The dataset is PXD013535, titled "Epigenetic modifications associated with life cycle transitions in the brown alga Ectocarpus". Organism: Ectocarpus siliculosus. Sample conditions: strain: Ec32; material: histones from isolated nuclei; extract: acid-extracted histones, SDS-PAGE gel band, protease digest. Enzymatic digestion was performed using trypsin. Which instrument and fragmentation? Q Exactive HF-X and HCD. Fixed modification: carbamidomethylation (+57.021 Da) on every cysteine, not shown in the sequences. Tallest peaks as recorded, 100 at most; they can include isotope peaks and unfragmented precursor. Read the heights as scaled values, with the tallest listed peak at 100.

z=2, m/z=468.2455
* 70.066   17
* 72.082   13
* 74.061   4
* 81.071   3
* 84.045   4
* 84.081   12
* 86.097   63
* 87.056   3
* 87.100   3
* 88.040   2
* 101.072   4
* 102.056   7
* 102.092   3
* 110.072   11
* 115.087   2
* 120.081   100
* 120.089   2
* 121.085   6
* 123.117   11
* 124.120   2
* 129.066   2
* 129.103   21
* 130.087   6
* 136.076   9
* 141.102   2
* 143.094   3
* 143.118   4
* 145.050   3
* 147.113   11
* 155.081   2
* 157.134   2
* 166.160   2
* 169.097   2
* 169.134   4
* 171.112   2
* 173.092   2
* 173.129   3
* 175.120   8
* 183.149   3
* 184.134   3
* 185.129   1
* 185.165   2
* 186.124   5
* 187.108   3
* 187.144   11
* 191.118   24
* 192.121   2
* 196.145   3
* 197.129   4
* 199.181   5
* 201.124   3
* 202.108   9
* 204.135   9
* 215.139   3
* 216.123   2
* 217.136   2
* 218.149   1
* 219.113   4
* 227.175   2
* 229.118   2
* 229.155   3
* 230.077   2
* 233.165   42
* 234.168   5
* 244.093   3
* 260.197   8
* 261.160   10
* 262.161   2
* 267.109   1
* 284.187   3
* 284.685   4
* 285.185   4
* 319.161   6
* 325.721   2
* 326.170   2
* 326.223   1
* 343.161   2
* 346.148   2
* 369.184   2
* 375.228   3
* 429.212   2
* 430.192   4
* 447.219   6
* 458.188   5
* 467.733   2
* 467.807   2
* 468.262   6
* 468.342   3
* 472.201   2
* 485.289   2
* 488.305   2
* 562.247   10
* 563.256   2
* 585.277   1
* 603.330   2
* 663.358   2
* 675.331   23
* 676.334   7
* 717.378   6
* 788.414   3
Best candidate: FLLDQDGK
Conf.: 99%
Modifications: none
Formula: C42H66N10O14
Calculated mass: 934.4760 Da
Share of listed intensity explained: 59%
Bonds covered: 7 of 7
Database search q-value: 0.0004
Precursor neutral mass: 934.476 Da
Residues the ladder does not order: none
Matched peaks: imm. Q-NH3 (84.045), imm. K-NH3 (84.081), imm. L/I (86.097), imm. L/I M+1 (87.100), imm. D (88.040), imm. Q (101.072), imm. F (120.081), imm. F M+1 (121.085), y(1)-H2O (129.103), y(1)-NH3 (130.087), y(1) (147.113), y(2)-H2O (186.124), y(2)-NH3 (187.108), int LL-CO (199.181), int LD-CO (201.124), y(2) (204.135), int LL (227.175), int LD (229.118), a(2) (233.165), a(2) M+1 (234.168), int DQ (244.093), b(2) (261.160), b(2) M+1 (262.161), y(3) (319.161), y(4)-H2O (429.212), y(4)-NH3 (430.192), y(4) (447.219), int LDQD (472.201), y(5) (562.247), y(5) M+1 (563.256), y(6) (675.331), y(6) M+1 (676.334), y(7) (788.414)